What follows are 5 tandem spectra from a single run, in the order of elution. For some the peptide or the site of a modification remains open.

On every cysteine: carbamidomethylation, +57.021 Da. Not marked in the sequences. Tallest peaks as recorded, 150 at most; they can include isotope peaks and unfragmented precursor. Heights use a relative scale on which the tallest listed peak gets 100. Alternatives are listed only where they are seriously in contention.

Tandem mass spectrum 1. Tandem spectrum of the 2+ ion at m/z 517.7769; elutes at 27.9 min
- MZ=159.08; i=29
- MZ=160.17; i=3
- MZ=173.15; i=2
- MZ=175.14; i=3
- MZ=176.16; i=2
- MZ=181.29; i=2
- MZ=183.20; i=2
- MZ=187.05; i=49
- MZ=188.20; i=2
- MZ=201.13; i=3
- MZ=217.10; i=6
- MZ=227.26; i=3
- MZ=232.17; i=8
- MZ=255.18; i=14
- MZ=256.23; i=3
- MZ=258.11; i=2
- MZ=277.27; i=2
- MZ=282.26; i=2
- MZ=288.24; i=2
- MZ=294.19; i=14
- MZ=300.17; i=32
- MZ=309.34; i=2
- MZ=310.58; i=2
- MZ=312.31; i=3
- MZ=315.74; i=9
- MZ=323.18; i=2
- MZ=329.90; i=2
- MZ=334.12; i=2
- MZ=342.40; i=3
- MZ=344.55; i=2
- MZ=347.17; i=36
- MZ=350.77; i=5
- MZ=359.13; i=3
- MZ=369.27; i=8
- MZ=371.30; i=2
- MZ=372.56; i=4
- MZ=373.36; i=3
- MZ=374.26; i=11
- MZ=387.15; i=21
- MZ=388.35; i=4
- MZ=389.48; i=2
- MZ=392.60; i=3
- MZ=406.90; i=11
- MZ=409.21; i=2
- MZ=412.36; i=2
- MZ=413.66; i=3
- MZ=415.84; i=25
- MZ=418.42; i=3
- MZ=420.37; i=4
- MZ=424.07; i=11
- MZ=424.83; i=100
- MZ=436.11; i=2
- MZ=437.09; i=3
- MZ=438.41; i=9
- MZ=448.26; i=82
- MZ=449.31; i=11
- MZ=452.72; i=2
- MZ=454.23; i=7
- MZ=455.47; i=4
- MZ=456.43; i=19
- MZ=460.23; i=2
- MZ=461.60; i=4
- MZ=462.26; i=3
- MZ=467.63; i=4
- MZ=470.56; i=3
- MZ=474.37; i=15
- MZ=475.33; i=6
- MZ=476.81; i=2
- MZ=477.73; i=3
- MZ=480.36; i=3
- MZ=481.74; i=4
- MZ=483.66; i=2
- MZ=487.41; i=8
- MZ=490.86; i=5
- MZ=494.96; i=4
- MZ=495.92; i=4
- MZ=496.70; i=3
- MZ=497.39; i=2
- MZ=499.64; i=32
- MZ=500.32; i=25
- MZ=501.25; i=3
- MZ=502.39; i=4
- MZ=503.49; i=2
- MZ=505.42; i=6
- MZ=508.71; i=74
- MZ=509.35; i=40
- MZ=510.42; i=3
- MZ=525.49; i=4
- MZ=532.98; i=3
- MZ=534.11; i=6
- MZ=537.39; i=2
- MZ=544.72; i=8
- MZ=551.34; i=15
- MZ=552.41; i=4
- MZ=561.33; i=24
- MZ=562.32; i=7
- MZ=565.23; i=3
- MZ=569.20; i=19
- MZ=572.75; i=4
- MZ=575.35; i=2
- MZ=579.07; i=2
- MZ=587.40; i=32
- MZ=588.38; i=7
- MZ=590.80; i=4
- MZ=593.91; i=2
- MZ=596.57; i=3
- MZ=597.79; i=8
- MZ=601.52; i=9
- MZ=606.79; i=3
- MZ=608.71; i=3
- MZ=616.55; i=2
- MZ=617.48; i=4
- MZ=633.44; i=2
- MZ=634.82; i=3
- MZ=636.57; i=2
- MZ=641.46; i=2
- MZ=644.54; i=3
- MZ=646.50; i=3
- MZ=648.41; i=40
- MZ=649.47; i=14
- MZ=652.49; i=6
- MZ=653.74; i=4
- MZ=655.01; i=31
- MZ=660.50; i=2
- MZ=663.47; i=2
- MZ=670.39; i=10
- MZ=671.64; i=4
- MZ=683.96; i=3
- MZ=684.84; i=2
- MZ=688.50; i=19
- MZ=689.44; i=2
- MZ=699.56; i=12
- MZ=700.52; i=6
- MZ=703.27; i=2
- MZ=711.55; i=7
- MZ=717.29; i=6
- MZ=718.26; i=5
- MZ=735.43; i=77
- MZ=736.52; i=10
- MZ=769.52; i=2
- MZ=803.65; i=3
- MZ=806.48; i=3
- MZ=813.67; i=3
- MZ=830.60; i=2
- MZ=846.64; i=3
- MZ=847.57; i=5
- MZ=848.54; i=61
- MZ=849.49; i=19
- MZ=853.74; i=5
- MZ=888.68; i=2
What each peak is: 175.14 [y1 +R], 232.17 [y2 +G], 347.17 [y3 +N(deam)], 448.26 [y4 +T], 561.33 [y5 +L], 648.41 [y6 +S], 735.43 [y7 +S], 848.54 [y8 +L], 424.83 [y8²⁺], 187.05 [b2 +SV], 300.17 [b3 +L], 387.15 [b4 +S], 587.40 [b6 +SL], 688.50 [b7 +T], 315.74 [y6-H2O²⁺], 282.26 [b3-H2O], 369.27 [b4-H2O], 670.39 [b7-H2O], 159.08 [a2], 474.37 [b5 or y9²⁺], 508.71 [prec-H2O²⁺], 388.35 [b4 M+1], 449.31 [y4 M+1], 562.32 [y5 M+1], 588.38 [b6 M+1], 649.47 [y6 M+1], 689.44 [b7 M+1], 736.52 [y7 M+1], 849.49 [y8 M+1]
Interpretation: SVLSSLTN(deam)GR [confident, 99%]
Theoretical neutral mass: 1033.5404 Da; Error: -1.1 ppm; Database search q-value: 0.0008; From protein: Small ribosomal subunit protein mS29 (Tb06.3A7.780, Q585C2); Protein's organism: Trypanosoma brucei

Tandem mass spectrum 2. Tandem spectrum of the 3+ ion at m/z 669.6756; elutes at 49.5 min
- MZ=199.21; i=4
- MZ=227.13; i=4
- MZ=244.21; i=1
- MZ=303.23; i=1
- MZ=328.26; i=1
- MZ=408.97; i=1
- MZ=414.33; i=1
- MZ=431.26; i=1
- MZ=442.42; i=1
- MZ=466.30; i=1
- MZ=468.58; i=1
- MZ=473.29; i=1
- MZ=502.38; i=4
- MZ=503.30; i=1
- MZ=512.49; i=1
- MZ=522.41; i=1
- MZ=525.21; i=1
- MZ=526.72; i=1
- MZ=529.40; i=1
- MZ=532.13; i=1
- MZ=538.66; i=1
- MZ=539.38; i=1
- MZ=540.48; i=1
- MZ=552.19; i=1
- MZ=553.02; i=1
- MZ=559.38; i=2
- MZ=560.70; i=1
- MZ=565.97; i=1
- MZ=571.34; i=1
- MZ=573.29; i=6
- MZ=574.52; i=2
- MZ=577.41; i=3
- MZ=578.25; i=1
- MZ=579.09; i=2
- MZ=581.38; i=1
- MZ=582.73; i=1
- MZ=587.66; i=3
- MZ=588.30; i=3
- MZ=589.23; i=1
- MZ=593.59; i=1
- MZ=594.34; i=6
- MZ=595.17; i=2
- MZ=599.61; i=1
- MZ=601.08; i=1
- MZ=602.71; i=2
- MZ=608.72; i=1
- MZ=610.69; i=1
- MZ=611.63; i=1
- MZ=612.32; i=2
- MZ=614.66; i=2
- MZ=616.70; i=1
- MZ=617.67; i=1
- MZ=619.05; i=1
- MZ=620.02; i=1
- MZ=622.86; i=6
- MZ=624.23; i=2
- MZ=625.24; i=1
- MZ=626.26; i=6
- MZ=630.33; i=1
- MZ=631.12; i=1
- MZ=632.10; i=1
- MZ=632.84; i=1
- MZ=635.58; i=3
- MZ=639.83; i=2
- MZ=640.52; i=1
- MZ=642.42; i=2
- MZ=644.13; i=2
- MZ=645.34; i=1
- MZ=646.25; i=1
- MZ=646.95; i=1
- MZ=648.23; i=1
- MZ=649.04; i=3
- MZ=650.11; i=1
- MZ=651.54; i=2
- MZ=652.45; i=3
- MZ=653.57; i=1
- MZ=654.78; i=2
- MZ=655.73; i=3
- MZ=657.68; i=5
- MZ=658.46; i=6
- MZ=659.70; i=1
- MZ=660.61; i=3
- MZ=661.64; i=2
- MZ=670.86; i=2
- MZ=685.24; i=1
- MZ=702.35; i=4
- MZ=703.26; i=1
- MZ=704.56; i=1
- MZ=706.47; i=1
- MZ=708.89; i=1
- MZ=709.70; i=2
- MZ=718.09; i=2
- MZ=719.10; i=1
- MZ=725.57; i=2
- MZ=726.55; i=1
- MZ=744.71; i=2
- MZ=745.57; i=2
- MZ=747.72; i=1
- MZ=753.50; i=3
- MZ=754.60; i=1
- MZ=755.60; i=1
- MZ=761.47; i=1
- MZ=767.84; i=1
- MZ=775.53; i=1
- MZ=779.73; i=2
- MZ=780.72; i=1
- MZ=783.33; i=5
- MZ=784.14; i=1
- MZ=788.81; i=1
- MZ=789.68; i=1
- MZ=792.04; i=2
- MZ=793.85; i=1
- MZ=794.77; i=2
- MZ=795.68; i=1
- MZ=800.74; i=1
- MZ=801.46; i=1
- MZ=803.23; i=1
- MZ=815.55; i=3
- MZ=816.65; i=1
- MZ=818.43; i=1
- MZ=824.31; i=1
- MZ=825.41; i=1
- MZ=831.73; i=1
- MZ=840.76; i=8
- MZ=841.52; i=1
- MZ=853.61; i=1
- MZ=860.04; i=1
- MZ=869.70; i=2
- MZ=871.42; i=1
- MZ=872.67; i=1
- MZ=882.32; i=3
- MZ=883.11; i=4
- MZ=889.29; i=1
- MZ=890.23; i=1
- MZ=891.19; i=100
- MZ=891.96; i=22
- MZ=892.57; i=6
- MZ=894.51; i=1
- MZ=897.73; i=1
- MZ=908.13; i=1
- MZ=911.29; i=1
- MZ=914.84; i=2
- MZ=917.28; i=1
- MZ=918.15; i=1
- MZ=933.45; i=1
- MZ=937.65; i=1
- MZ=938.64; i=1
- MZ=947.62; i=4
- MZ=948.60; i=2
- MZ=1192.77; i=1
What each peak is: 502.38 [y4], 573.29 [y5 +A], 702.35 [y6 +E], 815.55 [y7 +L], 657.68 [y12²⁺], 840.76 [y15²⁺ +DND(na)], 891.19 [y16²⁺ +T], 947.62 [y17²⁺ +I], 227.13 [b2 +II], 753.50 [b14²⁺], 199.21 [a2], 503.30 [y4 M+1], 703.26 [y6 M+1], 816.65 [y7 M+1]
Interpretation: IITDNDLQGTVLEAAQQR plus a sodium ion in place of a proton (+21.982 Da), site not determined [probable, 90%]
From protein: ATP-dependent RNA helicase (Tb04.1H19.1490, D6XFK8); Protein's organism: Trypanosoma brucei

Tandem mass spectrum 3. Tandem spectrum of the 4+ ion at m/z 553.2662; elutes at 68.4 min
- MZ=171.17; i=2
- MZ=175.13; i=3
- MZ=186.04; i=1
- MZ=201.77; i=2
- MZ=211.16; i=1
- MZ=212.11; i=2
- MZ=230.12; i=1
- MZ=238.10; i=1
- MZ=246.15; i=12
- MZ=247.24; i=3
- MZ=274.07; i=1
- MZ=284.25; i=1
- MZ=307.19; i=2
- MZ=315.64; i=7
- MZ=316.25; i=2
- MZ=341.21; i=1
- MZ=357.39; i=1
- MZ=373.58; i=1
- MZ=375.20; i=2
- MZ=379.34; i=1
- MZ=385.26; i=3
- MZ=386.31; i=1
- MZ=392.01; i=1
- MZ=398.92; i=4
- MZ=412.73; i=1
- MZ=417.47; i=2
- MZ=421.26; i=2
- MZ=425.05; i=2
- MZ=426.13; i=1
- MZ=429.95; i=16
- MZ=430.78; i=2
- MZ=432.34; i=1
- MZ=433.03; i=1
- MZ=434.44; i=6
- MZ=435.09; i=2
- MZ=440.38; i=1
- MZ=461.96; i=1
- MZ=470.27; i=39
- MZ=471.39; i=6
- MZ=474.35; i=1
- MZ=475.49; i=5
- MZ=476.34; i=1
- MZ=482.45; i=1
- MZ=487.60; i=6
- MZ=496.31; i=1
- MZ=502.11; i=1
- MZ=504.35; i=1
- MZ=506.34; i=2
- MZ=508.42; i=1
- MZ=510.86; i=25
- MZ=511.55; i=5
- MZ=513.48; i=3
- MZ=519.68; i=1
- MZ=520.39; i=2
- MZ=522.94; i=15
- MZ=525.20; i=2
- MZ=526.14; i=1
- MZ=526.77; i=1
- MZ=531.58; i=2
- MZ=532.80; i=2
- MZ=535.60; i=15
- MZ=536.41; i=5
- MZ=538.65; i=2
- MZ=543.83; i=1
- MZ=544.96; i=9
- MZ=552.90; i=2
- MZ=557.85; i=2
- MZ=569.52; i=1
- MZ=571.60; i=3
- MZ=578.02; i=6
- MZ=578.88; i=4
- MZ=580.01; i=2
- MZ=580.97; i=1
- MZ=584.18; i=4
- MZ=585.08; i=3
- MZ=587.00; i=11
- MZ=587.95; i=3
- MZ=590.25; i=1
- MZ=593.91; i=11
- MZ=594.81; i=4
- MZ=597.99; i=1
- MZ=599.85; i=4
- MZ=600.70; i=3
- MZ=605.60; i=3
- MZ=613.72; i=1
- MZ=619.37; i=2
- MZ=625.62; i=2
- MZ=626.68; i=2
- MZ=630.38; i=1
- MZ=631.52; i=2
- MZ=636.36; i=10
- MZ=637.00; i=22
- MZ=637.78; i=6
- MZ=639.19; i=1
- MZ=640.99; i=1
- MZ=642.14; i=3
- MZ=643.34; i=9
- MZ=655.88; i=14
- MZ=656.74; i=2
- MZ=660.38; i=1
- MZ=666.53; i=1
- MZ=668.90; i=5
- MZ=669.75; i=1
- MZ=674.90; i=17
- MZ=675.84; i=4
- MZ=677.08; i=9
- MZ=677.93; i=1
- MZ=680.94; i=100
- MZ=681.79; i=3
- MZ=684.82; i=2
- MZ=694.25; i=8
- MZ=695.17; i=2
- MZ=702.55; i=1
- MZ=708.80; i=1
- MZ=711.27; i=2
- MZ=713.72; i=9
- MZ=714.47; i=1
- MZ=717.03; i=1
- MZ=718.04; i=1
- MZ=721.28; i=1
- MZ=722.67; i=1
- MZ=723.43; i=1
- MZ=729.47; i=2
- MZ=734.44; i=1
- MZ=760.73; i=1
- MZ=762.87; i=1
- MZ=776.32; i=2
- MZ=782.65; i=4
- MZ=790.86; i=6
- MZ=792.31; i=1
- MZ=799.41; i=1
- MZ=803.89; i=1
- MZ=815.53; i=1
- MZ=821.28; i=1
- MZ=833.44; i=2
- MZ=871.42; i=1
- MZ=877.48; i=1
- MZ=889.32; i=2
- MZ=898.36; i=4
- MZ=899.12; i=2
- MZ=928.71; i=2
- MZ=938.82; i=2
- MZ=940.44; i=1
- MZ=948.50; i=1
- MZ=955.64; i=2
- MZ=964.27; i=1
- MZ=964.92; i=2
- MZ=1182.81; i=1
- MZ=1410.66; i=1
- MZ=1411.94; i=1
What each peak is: 175.13 [y1 +R], 246.15 [y2 +A], 375.20 [y3 +E], 429.95 [y7²⁺], 522.94 [y9²⁺ +AD], 587.00 [y10²⁺ +Q], 636.36 [y11²⁺ +V], 643.34 [y16³⁺], 680.94 [y17³⁺ +L], 713.72 [y18³⁺ +V], 171.17 [b2 +AV], 470.27 [b8²⁺], 619.37 [b11²⁺ +VQA], 677.08 [b12²⁺ +D], 790.86 [b14²⁺ +LD], 674.90 [y17-H2O³⁺], 510.86 [b9-H2O²⁺]
Interpretation: AVLEEMLDVQADLDRVEAR and a calcium ion in place of two protons (+37.947 Da), position not fixed by the fragments [probable, 90%]
From protein: Uncharacterized protein (Tb06.4M18.330, Q584U8); Protein's organism: Trypanosoma brucei

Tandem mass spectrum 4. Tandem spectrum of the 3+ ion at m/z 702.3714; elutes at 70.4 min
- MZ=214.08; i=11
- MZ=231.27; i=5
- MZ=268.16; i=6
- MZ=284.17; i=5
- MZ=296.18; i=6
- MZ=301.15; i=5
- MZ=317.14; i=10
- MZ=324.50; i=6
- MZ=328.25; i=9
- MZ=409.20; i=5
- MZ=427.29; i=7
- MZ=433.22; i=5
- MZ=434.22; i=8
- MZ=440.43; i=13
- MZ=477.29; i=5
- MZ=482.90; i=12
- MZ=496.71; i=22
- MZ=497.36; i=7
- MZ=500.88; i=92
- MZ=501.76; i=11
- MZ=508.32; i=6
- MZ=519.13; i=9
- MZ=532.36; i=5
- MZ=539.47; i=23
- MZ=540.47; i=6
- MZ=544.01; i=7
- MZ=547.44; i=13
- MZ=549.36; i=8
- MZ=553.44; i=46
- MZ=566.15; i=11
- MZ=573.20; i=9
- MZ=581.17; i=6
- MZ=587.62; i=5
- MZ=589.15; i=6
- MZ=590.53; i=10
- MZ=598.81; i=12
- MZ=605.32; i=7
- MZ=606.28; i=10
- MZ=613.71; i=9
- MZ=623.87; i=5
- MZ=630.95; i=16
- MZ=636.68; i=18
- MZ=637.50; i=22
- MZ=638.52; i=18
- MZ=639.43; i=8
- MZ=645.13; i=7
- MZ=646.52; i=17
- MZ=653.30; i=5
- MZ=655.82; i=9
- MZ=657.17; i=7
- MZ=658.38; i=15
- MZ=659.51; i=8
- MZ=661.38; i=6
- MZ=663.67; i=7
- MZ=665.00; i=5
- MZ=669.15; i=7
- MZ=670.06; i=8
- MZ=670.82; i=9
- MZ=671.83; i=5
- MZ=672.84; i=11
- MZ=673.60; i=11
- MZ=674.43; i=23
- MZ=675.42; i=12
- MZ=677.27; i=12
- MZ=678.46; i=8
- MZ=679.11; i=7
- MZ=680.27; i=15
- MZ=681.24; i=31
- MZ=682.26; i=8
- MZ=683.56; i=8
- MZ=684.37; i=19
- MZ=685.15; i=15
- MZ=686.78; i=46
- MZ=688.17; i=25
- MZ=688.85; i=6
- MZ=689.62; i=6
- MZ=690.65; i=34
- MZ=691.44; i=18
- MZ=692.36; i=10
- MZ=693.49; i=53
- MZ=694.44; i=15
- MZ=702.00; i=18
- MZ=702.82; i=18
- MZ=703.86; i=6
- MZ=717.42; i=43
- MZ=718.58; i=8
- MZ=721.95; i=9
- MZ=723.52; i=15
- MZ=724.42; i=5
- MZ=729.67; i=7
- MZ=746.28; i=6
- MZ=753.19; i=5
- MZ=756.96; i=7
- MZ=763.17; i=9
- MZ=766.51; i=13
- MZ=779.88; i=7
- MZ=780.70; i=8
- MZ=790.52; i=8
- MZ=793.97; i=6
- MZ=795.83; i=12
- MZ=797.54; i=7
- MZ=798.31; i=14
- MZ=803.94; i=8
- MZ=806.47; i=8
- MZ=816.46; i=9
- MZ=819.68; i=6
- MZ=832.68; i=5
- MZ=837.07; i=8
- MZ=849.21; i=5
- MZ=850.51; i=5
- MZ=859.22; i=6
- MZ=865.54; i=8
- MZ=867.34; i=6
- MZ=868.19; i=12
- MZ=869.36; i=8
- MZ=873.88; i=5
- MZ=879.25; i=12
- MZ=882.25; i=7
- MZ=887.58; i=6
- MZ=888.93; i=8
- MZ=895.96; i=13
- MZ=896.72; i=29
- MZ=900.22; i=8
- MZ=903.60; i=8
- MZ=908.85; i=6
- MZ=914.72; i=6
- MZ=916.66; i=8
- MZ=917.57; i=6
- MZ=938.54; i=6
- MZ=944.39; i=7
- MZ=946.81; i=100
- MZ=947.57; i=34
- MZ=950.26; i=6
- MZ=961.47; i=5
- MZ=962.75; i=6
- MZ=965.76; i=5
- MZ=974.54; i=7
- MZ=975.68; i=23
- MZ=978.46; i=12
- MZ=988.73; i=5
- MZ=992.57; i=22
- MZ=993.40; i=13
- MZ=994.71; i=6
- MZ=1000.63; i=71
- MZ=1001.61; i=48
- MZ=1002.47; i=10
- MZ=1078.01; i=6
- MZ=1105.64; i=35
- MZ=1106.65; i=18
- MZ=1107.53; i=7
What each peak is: 434.22 [y3 +CVR], 547.44 [y4 +L], 717.42 [y6 +GL], 816.46 [y7 +V], 903.60 [y8 +S], 1000.63 [y9 +P], 500.88 [y9²⁺], 895.96 [y16²⁺], 946.81 [y17²⁺ +T], 214.08 [b2 +NV], 532.36 [b5 +TGC], 992.57 [b9], 496.71 [b9²⁺], 1105.64 [b10 +I], 553.44 [b10²⁺], 723.52 [b14²⁺], 718.58 [y6 M+1], 993.40 [b9 M+1], 1001.61 [y9 M+1], 1106.65 [b10 M+1]
Interpretation: NVTGCPVELIPSVGLLCVR with a sodium ion in place of a proton (+21.982 Da) (unlocalised) [probable, 90%]
From protein: RNA-editing substrate-binding complex 6 protein domain-containing protein (Tb11.02.5390, Q384R6); Protein's organism: Trypanosoma brucei

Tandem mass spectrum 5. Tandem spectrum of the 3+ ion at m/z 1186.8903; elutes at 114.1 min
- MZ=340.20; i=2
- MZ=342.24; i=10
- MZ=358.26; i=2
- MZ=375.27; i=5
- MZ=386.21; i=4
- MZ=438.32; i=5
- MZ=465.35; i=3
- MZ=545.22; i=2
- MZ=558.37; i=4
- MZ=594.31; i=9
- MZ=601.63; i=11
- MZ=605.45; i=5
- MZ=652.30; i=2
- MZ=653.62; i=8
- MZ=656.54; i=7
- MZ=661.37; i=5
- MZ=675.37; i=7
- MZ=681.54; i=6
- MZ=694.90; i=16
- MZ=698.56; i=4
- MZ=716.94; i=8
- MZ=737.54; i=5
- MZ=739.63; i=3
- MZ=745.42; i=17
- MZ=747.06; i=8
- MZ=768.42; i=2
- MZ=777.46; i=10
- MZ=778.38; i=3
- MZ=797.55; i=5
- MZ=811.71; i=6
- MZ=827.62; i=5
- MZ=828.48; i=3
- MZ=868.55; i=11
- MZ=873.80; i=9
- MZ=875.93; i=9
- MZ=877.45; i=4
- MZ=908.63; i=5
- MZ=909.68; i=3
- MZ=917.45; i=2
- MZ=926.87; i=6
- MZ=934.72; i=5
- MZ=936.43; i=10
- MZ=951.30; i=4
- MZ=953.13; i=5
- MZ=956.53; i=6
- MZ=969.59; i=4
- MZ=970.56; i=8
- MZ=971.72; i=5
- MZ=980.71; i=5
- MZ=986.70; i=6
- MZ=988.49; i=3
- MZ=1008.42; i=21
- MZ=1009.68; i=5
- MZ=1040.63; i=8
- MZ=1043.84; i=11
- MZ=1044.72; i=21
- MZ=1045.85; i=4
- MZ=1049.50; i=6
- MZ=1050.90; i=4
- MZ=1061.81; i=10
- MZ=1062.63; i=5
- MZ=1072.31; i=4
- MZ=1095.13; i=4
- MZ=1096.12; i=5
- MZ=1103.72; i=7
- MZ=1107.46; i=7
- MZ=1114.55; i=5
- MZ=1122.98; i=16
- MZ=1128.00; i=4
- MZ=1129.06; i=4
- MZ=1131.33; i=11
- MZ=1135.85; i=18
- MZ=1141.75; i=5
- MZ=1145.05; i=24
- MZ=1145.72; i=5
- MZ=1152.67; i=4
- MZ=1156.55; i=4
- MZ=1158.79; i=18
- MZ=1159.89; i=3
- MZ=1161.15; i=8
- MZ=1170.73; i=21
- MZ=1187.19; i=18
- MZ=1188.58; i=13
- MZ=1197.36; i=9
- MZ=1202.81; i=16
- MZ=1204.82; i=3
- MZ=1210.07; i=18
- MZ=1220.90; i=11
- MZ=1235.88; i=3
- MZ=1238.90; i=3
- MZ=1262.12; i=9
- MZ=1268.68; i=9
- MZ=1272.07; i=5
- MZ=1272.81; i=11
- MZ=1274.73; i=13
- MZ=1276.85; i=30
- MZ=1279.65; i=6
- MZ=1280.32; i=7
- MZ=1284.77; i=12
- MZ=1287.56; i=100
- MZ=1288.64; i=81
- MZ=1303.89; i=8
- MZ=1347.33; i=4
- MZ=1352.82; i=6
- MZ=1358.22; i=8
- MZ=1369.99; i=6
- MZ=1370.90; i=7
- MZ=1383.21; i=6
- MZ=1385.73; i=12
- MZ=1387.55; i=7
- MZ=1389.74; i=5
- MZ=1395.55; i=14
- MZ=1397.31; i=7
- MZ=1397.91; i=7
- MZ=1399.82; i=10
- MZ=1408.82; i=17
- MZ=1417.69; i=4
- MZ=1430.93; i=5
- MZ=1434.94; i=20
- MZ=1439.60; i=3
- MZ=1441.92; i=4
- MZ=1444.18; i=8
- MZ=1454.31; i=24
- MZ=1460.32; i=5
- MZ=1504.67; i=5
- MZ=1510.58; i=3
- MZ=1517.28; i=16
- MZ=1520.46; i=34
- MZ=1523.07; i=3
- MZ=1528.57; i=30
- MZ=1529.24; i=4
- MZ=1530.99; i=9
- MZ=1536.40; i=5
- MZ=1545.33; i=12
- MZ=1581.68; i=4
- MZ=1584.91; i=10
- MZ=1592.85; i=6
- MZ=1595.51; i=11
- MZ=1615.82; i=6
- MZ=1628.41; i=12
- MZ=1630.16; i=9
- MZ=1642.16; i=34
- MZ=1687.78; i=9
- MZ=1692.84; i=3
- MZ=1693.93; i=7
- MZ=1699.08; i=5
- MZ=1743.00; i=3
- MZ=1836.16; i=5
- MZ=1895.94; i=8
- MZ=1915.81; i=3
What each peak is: 745.42 [y6], 1158.79 [y10], 1210.07 [y21²⁺], 1397.31 [y25²⁺], 1454.31 [y26²⁺ +N], 652.30 [b5], 1628.41 [b29²⁺], 1159.89 [y10 M+1]
Interpretation: YNNIFNGYPGPNLDEAEEEVLDGLQAWLAER plus a sodium ion in place of a proton (+21.982 Da), site not determined [possible, 40%]; alternatively something unlisted [possible, 60%]

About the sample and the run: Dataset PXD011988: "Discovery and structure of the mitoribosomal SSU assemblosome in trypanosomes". The sample was obtained from Trypanosoma brucei brucei TREU927. Sample details: strain: TREU927; material: affinity-purified mitoribosomal small subunit assembly intermediate. The peptides come from proteins digested with trypsin. Recorded on LTQ Orbitrap Elite. MS2 resolution: low (0.5 m/z tolerance).